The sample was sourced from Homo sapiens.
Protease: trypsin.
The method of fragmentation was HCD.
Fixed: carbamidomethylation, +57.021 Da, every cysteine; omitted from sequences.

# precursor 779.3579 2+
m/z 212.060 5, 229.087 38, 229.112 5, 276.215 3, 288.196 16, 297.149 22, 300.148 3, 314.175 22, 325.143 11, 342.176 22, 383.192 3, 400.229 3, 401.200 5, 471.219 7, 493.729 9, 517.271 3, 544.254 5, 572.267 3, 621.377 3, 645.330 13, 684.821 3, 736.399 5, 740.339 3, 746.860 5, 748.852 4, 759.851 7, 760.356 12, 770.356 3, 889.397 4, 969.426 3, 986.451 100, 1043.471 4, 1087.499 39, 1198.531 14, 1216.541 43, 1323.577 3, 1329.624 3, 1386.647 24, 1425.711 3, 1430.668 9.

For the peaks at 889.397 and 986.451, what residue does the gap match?
A residue mass of 97.053, that of proline (P), matches the observed gap of 97.054.

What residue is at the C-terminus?
It is arginine (R).

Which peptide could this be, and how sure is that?
(+43.01)-QGIETPEDQNDLR (confidence 99%)

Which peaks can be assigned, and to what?
- 986.451: y8+
- 1216.541: y10+
- 1087.499: y9+
- 1386.647: y12+
- 342.176: b3+
- 1198.531: y10-H2O+
- 645.330: y5+
- 760.356: y6+
- 493.729: y8++
- 471.219: b4+
- 544.254: y9++
- 401.200: int(GIET)
- 889.397: y7+
- 684.821: y12-H2O++
- 517.271: y4+
- 969.426: y8-NH3+
- 770.356: precursor-H2O++
- 572.267: b5+
- 1329.624: y11+

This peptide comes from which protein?
Splicing factor 1 (SF1, Q15637), residues 228 to 240.

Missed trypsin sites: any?
None.

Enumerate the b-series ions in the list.
b3, b4 and b5.

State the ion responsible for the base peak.
Assignment for m/z 986.451: y8+, i.e. the last 8 residues (PEDQNDLR), charge 1+.